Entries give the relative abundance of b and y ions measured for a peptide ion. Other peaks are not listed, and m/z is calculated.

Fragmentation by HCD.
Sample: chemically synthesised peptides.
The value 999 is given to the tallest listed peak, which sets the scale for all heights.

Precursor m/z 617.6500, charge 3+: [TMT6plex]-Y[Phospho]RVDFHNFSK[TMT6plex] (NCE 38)
- 315.15 / 60 b2²⁺
- 364.69 / 40 b3²⁺
- 376.28 / 210 y1
- 422.20 / 999 b4²⁺
- 431.24 / 120 y5²⁺
- 463.31 / 360 y2
- 473.20 / 20 b1
- 495.74 / 50 b5²⁺
- 504.78 / 80 y6²⁺
- 562.29 / 10 y7²⁺
- 564.27 / 170 b6²⁺
- 610.38 / 340 y3
- 621.29 / 220 b7²⁺
- 629.30 / 30 b2
- 694.82 / 40 b8²⁺
- 724.42 / 380 y4
- 728.37 / 20 b3
- 738.34 / 30 b9²⁺
- 843.40 / 160 b4
- 861.48 / 50 y5
- 990.46 / 20 b5
- 1008.55 / 100 y6
- 1127.52 / 10 b6
- 1241.57 / 10 b7

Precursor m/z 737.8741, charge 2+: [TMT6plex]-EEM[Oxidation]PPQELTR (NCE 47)
- 175.12 / 789 y1
- 276.17 / 140 y2
- 359.21 / 799 b1
- 389.25 / 370 y3
- 488.26 / 999 b2
- 518.29 / 70 y4
- 635.29 / 260 b3
- 646.35 / 40 y5
- 743.40 / 120 y6
- 840.46 / 370 y7

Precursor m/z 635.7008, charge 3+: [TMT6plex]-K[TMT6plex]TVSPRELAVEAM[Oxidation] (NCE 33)
- 166.05 / 670 y1
- 237.09 / 352 y2
- 294.22 / 45 b1²⁺
- 344.74 / 45 b2²⁺
- 366.13 / 23 y3
- 394.28 / 79 b3²⁺
- 437.79 / 57 b4²⁺
- 564.37 / 23 b6²⁺
- 628.89 / 57 b7²⁺
- 685.43 / 68 b8²⁺
- 720.95 / 352 b9²⁺
- 770.48 / 397 b10²⁺
- 787.54 / 11 b3
- 835.01 / 999 b11²⁺
- 870.52 / 307 b12²⁺

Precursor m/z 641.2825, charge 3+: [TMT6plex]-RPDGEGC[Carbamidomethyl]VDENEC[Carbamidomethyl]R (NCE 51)
- 175.12 / 639 y1
- 193.64 / 130 b1²⁺
- 242.17 / 40 b2²⁺
- 299.68 / 999 b3²⁺
- 328.19 / 80 b4²⁺
- 335.15 / 739 y2
- 354.14 / 20 y5²⁺
- 386.27 / 200 b1
- 392.71 / 220 b5²⁺
- 421.22 / 180 b6²⁺
- 464.19 / 100 y3
- 483.32 / 70 b2
- 501.24 / 280 b7²⁺
- 550.77 / 30 b8²⁺
- 578.24 / 250 y4
- 598.35 / 280 b3
- 608.28 / 250 b9²⁺
- 655.37 / 30 b4
- 707.28 / 340 y5
- 784.42 / 90 b5
- 822.30 / 210 y6
- 841.44 / 100 b6
- 921.37 / 80 y7
- 1001.47 / 40 b7
- 1138.43 / 30 y9
- 1215.56 / 40 b9

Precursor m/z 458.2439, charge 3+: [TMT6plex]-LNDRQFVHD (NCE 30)
- 134.04 / 20 y1
- 271.10 / 220 y2
- 343.25 / 30 b1
- 364.72 / 70 b4²⁺
- 370.17 / 20 y3
- 401.20 / 50 y6²⁺
- 428.75 / 130 b5²⁺
- 457.30 / 20 b2
- 502.28 / 529 b6²⁺
- 517.24 / 10 y4
- 551.81 / 999 b7²⁺
- 572.32 / 100 b3
- 620.34 / 40 b8²⁺
- 1003.55 / 30 b6

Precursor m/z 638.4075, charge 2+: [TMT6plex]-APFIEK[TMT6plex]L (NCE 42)
- 132.10 / 20 y1
- 301.21 / 999 b1
- 398.26 / 70 b2
- 489.36 / 430 y2
- 545.33 / 220 b3
- 572.86 / 40 b6²⁺
- 618.40 / 390 y3
- 658.41 / 130 b4
- 731.49 / 220 y4
- 787.46 / 140 b5
- 878.55 / 120 y5
- 975.61 / 589 y6

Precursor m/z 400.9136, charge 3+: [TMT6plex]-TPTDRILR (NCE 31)
- 175.12 / 460 y1
- 201.15 / 40 y3²⁺
- 279.20 / 999 y4²⁺
- 288.20 / 240 y2
- 331.22 / 539 b1
- 336.71 / 40 y5²⁺
- 387.24 / 50 y6²⁺
- 400.73 / 360 b5²⁺
- 435.76 / 400 y7²⁺
- 457.27 / 150 b6²⁺
- 513.81 / 290 b7²⁺
- 529.32 / 110 b3
- 557.39 / 30 y4
- 644.35 / 370 b4
- 870.52 / 40 y7

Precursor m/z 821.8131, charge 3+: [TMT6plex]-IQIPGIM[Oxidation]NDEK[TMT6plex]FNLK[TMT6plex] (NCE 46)
- 343.25 / 629 b1
- 376.28 / 200 y1
- 471.31 / 999 b2
- 489.36 / 90 y2
- 554.37 / 30 y5²⁺
- 584.40 / 190 b3
- 603.40 / 80 y3
- 618.89 / 40 y6²⁺
- 733.42 / 20 y8²⁺
- 738.47 / 40 b5
- 750.47 / 70 y4
- 851.56 / 10 b6

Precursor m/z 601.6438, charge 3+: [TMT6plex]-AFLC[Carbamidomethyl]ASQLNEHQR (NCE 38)
- 175.12 / 370 y1
- 220.62 / 90 y3²⁺
- 301.21 / 200 b1
- 303.18 / 270 y2
- 342.16 / 80 y5²⁺
- 398.71 / 60 y6²⁺
- 440.24 / 440 y3
- 448.28 / 809 b2
- 506.25 / 40 y8²⁺
- 561.36 / 999 b3
- 569.28 / 220 y4
- 683.32 / 679 y5
- 721.39 / 559 b4
- 792.43 / 290 b5
- 796.41 / 480 y6
- 879.46 / 170 b6
- 924.46 / 150 y7
- 1007.52 / 120 b7
- 1011.50 / 200 y8
- 1082.53 / 90 y9